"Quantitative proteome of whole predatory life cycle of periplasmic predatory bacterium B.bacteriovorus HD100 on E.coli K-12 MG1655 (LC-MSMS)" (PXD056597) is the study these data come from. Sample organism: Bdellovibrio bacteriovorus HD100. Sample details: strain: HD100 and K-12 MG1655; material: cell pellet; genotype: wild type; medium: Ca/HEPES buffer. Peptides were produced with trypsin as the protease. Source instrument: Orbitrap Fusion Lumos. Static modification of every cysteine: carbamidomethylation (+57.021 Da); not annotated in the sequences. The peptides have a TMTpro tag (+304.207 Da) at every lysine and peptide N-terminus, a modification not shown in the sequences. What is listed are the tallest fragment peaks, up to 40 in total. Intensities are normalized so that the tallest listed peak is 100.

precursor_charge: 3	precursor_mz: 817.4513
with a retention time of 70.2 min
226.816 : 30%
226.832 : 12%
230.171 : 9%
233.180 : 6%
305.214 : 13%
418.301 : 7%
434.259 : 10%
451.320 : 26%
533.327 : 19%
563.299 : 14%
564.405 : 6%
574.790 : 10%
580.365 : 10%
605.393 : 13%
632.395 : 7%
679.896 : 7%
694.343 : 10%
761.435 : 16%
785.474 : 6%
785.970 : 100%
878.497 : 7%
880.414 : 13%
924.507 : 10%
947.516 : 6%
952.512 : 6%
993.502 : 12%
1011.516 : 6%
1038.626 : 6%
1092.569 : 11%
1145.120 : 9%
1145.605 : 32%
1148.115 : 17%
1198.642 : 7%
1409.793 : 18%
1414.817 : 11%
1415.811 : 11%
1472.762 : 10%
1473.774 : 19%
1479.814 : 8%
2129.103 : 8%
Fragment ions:
451.32,y1 +K
580.37,y2 +E
679.90,y7(2+)
785.97,y9(2+) +LV
434.26,b1 +E
563.30,b2 +E
694.34,b3 +M
880.41,b4 +W
993.50,b5 +L
1092.57,b6 +V
878.50,b10(2+)
305.21,tag ion
Sequence: EEMWLVGSSKDEK (99%)
Mass error: -1.0 ppm; Matched intensity: 42%; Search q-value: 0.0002; Stretches of unproven order: G7-K10